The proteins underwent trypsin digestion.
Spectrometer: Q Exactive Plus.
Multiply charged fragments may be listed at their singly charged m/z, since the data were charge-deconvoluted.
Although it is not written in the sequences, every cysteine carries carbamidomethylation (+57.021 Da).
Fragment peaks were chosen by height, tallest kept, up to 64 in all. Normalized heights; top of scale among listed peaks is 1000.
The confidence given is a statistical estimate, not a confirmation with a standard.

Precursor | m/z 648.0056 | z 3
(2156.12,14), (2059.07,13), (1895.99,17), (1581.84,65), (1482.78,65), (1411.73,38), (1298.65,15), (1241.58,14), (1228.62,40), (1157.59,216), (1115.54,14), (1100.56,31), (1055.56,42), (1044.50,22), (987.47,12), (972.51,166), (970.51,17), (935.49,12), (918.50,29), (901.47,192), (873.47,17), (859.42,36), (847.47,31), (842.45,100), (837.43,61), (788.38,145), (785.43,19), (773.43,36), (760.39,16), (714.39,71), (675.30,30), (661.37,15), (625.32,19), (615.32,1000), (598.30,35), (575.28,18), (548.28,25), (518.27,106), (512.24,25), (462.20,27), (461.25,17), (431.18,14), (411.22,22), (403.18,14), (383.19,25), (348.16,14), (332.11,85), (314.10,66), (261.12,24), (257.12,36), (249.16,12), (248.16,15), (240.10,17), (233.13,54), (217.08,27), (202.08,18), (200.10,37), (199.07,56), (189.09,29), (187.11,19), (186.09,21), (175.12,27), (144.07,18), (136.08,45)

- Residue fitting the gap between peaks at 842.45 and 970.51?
  Between the peaks lies a gap of 128.06, matching glutamine (Q), for which the residue mass is 128.06.

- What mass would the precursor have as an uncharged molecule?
  1940.995 Da; that is (m/z − 1.00728) times 3.

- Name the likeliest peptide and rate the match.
  * LPGVEEYIAQGAVPGGTQR (prob. 0.99)

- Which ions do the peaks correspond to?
  615.32: y6; 1157.59: b11; 901.47: b8; 972.51: b9; 788.38: b7; 518.27: y5; 842.45: y9; 714.39: y7; 136.08: Imm-Y; 1228.62: b12; 200.10: int(AQ); 257.12: int(AQG); 598.30: y6-NH3; 1100.56: b10; 675.30: int(PGVEEY); 175.12: y1; 383.19: int(PGVE); 512.24: int(PGVEE); 186.09: int(QG); 785.43: y8; 625.32: b6; 873.47: a8; 461.25: y4; 970.51: y10; 760.39: a7

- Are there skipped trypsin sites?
  None.

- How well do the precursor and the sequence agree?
  From the calculated m/z, 648.0058, an error of -0.3 ppm follows.

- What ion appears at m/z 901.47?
  That peak, m/z 901.47, is b8: the first 8 residues (LPGVEEYI), charge 1+.

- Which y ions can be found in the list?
  y1, y4, y5, y6, y7, y8, y9 and y10.